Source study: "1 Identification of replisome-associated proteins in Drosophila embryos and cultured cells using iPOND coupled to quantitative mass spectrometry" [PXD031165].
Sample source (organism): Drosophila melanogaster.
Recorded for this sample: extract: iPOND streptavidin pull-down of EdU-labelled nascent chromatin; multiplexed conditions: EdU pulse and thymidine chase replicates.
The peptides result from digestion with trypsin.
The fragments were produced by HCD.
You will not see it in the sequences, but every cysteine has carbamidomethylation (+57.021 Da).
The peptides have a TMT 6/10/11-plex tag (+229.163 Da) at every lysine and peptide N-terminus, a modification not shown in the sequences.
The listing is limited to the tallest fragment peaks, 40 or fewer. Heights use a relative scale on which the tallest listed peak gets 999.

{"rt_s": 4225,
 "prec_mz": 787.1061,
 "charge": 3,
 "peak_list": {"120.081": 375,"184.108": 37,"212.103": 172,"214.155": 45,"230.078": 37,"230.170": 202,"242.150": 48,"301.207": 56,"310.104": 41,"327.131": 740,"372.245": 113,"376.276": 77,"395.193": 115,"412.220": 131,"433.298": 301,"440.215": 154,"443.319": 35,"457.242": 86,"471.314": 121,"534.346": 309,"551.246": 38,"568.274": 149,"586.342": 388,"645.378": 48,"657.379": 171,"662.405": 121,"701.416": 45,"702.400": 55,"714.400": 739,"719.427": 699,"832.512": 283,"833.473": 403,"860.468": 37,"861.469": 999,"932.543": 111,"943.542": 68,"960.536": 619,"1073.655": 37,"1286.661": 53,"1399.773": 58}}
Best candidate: AAVDAGFVPNDLQIGQTGK
Match probability: 99%
Elemental formula: C99[13C]8H173N25[15N]2O32
Monoisotopic mass: 2358.2949 Da
Mass error: +0.7 ppm
Explained intensity: 95%
Backbone bonds with an ion: 15 of 18
Protein: LD07532p (wal, Q7KLW5)
Precursor neutral mass: 2358.296 Da
Residues whose order the peaks leave open: P9-D11, L12-Q13
Annotated peaks: immonium F 120.081, PN-28 internal 184.108, PN internal 212.103, LQ-28 internal 214.155, ND internal 230.078, intact tag 230.170, LQ internal 242.150, b1 301.207, PND internal 327.131, b2 372.245, y1 376.276, y2 433.298, PNDL internal 440.215, a3 443.319, b3 471.314, y3 534.346, PNDLQ internal 568.274, b4 586.342, y4-17 645.378, b5 657.379, y4 662.405, y5-18 701.416, y5-17 702.400, b6 714.400, y5 719.427, y6 832.512, a7 833.473, b7 861.469, a8 932.543, y7-17 943.542, b8 960.536, y8 1073.655, b11 1286.661, y11 1399.773